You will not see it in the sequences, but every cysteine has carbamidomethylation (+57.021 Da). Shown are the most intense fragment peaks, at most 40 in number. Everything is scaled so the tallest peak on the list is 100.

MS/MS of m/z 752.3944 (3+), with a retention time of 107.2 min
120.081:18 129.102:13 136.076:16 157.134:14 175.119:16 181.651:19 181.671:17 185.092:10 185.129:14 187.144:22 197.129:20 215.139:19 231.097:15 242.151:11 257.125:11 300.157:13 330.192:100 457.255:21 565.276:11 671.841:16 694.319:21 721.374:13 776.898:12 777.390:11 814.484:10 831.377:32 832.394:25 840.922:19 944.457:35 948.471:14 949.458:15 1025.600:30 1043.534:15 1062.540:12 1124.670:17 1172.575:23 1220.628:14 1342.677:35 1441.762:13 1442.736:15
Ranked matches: {"ITTEIQQVGLEVLHEENFR": "99%"}
Modified residues: none; Molecular formula: C99H159N27O33; Calculated monoisotopic mass: 2254.1594 Da; Precursor error: +0.9 ppm; Bonds covered: 10 of 18; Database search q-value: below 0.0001; From protein: Probable fatty acid methyltransferase Rv3720 (Rv3720, O69687); Residues: 334-352; Taxon: Mycobacterium tuberculosis; Observed mass: 2254.161 Da; Order taken from the database: I1-T2, T3-Q7, G9-L10, E16-F18
Peak labels:
| m/z | ion |
|---|---|
| 120.081 | immonium F |
| 175.119 | y1 |
| 187.144 | a2 |
| 197.129 | b2-H2O |
| 215.139 | b2 |
| 231.097 | internal TE |
| 242.151 | internal IQ |
| 257.125 | internal QQ |
| 300.157 | internal GLE |
| 565.276 | y4 |
| 671.841 | y11^2+ |
| 694.319 | y5 |
| 721.374 | y12^2+ |
| 776.898 | y13-NH3^2+ |
| 831.377 | y6 |
| 840.922 | y14-NH3^2+ |
| 944.457 | y7 |
| 1043.534 | y8 |
| 1062.540 | y18-H2O^2+ |
| 1172.575 | y9 |
| 1342.677 | y11 |
| 1441.762 | y12 |

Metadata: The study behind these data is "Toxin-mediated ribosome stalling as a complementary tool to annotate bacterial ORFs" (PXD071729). Taxon: Mycobacterium tuberculosis H37Rv. The protein sample was treated with trypsin for digestion. Instrument used: Orbitrap Eclipse.